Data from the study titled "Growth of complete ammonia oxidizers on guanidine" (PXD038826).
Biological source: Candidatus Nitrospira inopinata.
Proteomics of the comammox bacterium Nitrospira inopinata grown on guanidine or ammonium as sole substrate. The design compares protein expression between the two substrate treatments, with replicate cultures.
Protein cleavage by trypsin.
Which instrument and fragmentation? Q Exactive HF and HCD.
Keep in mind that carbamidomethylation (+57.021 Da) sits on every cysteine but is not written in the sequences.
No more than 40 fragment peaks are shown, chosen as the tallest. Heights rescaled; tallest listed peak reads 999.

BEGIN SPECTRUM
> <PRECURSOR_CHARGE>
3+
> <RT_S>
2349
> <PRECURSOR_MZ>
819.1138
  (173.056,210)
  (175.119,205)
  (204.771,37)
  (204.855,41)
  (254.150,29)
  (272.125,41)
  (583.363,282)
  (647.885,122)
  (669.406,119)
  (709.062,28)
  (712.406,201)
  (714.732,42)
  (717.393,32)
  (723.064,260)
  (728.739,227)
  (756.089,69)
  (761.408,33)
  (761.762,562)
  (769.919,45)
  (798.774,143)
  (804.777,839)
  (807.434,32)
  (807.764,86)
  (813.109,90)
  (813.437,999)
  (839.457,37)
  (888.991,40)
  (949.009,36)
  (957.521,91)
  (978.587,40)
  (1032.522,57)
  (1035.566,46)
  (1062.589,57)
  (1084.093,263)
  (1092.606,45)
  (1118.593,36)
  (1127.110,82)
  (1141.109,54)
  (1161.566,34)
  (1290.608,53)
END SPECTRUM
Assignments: y(1) +R at 175.119; y(6) at 669.406; y(11)^2 at 583.363; y(12)^2 +E at 647.885; y(13)^2 +E at 712.406; y(14)^2 +D at 769.919; y(20)^2 at 1092.606; y(20)^3 at 728.739; y(21)^3 +V at 761.762; b(1) +[Carbamyl]-E at 173.056; b(2) +V at 272.125; b(9) at 1032.522; b(10) +E at 1161.566; b(11) +E at 1290.608; b(21)^2 at 1141.109; y(9)-NH3 at 978.587; y(15)-NH3^2 at 839.457; y(16)-NH3^2 at 888.991; y(17)-NH3^2 at 957.521; y(19)-NH3^2 at 1035.566; y(20)-NH3^2 at 1084.093; prec-H2O^3 at 813.109; prec-NH3^3 at 813.437; VPG internal at 254.150
Possible peptides:
1. [Carbamyl]-EVPGVHVRDEEGLGIRPNIGIR (40%)
Observed mass: 2454.320 Da